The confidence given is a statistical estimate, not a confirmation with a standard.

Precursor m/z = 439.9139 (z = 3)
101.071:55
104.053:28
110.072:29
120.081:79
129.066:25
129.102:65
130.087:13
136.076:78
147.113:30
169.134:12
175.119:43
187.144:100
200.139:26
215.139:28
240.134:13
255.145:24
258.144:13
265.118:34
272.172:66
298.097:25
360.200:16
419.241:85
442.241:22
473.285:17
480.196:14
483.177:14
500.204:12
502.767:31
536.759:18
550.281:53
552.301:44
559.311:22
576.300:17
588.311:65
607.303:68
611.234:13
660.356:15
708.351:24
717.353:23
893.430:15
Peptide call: TLVSEKTPVSEK, 90%
Mods: none; Molecular formula: C57H100N14O21; Theoretical neutral mass: 1316.7187 Da; Error: +0.9 ppm; Intensity explained: 26%; Bond coverage: 5 of 11; Source protein: Ladinin-1 (Lad1, P57016); Position in protein: 181-192
Peak annotations:
101.071:55 "n/a"
104.053:28 "n/a"
110.072:29 "n/a"
120.081:79 "n/a"
129.066:25 "n/a"
129.102:65 "y1-H2O"
130.087:13 "y1-NH3"
136.076:78 "n/a"
147.113:30 "y1"
169.134:12 "n/a"
175.119:43 "n/a"
187.144:100 "a2"
200.139:26 "n/a"
215.139:28 "b2"
240.134:13 "n/a"
255.145:24 "n/a"
258.144:13 "y2-H2O"
265.118:34 "n/a"
272.172:66 "n/a"
298.097:25 "n/a"
360.200:16 "n/a"
419.241:85 "n/a"
442.241:22 "n/a"
473.285:17 "n/a"
480.196:14 "n/a"
483.177:14 "n/a"
500.204:12 "n/a"
502.767:31 "y9(2+)"
536.759:18 "n/a"
550.281:53 "n/a"
552.301:44 "y10(2+)"
559.311:22 "y5"
576.300:17 "n/a"
588.311:65 "n/a"
607.303:68 "n/a"
611.234:13 "n/a"
660.356:15 "y6"
708.351:24 "n/a"
717.353:23 "n/a"
893.430:15 "n/a"
Probable co-eluting peptide: GAC[Carbamidomethyl]HGQTGMFPR (3+), giving 129.07 -> b2; 175.12 -> y1; 272.17 -> y2; 419.24 -> y3; 483.18 -> b5; 550.28 -> y4; 607.30 -> y5; 611.23 -> b6; 708.35 -> y6; 893.43 -> y8

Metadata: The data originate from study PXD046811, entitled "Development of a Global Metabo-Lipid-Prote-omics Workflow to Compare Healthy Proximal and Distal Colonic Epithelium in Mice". This sample is of Mus musculus origin. Digestion enzyme: trypsin. Fragment spectra were generated by HCD and measured on Q Exactive HF-X.